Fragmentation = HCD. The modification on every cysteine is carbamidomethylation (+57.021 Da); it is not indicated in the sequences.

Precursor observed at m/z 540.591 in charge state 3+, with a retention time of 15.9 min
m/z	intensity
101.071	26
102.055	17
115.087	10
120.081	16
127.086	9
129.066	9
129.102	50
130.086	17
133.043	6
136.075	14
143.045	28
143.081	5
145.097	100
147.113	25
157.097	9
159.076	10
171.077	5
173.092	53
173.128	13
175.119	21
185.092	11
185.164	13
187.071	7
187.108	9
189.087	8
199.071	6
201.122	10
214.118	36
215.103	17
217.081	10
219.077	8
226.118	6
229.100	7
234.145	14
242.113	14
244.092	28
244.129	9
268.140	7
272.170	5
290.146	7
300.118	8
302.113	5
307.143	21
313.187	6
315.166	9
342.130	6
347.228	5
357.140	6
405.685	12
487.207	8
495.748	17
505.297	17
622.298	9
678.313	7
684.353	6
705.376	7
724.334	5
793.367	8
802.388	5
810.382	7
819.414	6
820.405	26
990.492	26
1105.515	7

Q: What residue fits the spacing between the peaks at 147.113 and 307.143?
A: The observed gap, 160.030, agrees with the residue mass of cysteine (C) with carbamidomethylation, 160.031.

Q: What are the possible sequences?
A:
* TAAGDVDPSKELECK (confidence 0.99)

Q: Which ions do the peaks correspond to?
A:
147.113  y1
307.143  y2
678.313  y5
990.492  y8
495.748  y8++
1105.515  y9
724.334  y13++
173.092  b2
244.129  b3
129.102  y1-H2O
130.086  y1-NH3
226.118  b3-H2O
145.097  a2
810.382  p++
244.092  internal AGD
300.118  internal DPS
313.187  internal PSK
684.353  internal PSKELE
102.055  E immonium
133.043  C(cam) immonium